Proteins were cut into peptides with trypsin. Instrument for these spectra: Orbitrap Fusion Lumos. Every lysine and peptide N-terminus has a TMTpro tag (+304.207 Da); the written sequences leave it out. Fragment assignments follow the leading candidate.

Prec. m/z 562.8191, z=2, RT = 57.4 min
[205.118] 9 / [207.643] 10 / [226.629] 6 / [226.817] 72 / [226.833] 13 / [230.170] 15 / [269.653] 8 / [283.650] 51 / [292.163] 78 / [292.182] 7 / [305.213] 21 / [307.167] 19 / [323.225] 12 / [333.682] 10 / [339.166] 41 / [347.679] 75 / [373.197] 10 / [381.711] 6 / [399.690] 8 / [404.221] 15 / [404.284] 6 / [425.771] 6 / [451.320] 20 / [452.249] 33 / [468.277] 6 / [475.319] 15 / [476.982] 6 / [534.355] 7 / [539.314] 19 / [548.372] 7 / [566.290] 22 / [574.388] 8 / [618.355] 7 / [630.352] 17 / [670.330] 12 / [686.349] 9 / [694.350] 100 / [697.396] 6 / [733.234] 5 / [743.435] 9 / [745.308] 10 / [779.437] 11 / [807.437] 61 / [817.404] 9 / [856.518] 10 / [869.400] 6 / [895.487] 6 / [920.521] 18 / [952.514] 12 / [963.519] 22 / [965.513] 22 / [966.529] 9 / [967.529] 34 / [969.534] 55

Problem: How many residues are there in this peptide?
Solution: Number of residues: 7.

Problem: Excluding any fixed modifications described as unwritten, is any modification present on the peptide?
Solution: Yes, this peptide has oxidation on M1.

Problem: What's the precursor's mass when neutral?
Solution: The m/z less the proton mass (1.00728), all multiplied by 2, is 1123.624 Da.

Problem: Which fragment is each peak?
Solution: 205.118: y2, 452.249: b1, 566.290: b2, 694.350: b3, 807.437: b4, 920.521: b5, 630.352: b3-CH4SO, 743.435: b4-CH4SO, 856.518: b5-CH4SO, 779.437: a4, 305.213: tag ion

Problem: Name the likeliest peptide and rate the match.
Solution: M(ox)NQLLVS
Est. probability: 0.98

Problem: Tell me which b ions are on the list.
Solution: b1, b2, b3, b4 and b5.

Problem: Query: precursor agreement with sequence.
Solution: The deviation from the calculated m/z of 562.8189 is +0.4 ppm.